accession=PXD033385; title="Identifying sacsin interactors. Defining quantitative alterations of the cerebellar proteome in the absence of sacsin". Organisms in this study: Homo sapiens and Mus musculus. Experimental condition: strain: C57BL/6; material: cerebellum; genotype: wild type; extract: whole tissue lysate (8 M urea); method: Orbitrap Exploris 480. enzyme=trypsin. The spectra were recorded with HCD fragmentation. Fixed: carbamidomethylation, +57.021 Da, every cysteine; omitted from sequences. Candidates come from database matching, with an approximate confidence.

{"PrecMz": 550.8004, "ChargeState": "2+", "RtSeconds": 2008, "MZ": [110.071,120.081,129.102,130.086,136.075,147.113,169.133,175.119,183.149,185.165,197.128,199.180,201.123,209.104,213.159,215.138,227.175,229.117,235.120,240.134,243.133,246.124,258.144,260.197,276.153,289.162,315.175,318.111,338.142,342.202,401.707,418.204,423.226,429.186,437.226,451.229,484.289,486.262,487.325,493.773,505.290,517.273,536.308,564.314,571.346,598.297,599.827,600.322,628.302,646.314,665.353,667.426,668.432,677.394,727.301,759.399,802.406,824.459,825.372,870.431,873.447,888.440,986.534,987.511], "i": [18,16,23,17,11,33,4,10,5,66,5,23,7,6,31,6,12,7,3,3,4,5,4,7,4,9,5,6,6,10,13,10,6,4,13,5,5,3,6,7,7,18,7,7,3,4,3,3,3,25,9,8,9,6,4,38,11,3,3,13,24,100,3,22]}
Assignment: IVELEVENR (confidence 0.99)
Modifications: none
Calculated mass: 1099.5873 Da
Mass error: -1.0 ppm
Share of listed intensity explained: 49%
Bond coverage: 8 of 8
Observed mass: 1099.586 Da
Interpreted peaks: 175.119 -> y1+; 185.165 -> a2+; 201.123 -> internal-VE-CO; 213.159 -> b2+; 215.138 -> internal-EL-CO; 229.117 -> internal-VE; 243.133 -> internal-EL; 289.162 -> y2+; 342.202 -> b3+; 418.204 -> y3+; 517.273 -> y4+; 628.302 -> y5-H2O+; 646.314 -> y5+; 759.399 -> y6+; 870.431 -> y7-H2O+; 888.440 -> y7+; 987.511 -> y8+